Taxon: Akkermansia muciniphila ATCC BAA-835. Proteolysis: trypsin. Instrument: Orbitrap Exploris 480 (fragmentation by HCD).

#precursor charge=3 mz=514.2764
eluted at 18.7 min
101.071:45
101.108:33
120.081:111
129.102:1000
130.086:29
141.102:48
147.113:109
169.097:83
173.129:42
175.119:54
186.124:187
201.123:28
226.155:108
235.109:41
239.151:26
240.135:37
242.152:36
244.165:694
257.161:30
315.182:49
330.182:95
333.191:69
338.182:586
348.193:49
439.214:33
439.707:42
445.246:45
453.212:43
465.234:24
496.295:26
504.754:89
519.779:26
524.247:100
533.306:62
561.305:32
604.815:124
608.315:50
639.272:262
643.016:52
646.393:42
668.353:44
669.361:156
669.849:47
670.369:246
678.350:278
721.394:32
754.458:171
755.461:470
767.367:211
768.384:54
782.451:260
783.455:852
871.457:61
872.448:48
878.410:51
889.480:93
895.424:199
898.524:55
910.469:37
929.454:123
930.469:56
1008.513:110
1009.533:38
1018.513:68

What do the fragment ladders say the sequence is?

The precursor sits at m/z 514.2764 with charge 3+, so the neutral mass is 1539.807 Da.

In the y series, reading runs from the C-terminus and begins at water plus a proton (19.018):
y1 175.119: +156.101 = R
y2 338.182: +163.063 = Y
y3 453.212: +115.030 = D
y4 524.247: +71.035 = A
y5 639.272: +115.025 = D
y6 767.367: +128.095 = K
y7 895.424: +128.057 = Q
y8 1008.513: +113.089 = L/I
From the final y ion to the whole peptide (MH+): 532.30 = an unread stretch

b ions read from the N-terminal end; the starting point is a proton (1.007):
b2 186.124: +185.117 = maybe G + K; order not shown
b3 333.191: +147.067 = F
b5 533.306: +200.115 = maybe L/I + S, or T + V; order not shown
b6 646.393: +113.087 = L/I

That gives [185.117 Da]F[200.115 Da]LQKDADYR; these steps do not settle the rest. Mass does not tell L from I, so L stands for either.

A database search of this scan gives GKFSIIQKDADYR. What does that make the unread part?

- GK: calculated 185.116, observed 185.117
- SI: calculated 200.116, observed 200.115
Peptide mass: 1539.805 Da (calculated).

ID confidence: confident
Peaks accounted for:
101.071	imm Q
101.108	imm K
120.081	imm F
169.097	b2-NH3
175.119	y1
186.124	b2
315.182	b3-H2O
330.182	internal FSI-H2O
333.191	b3
338.182	y2
348.193	internal FSI
439.214	y7-H2O^2
439.707	y7-NH3^2
453.212	y3
504.754	y8^2
524.247	y4
533.306	b5
561.305	y9^2
604.815	y10^2
639.272	y5
646.393	b6
678.350	y11^2
767.367	y6
878.410	y7-NH3
895.424	y7
1008.513	y8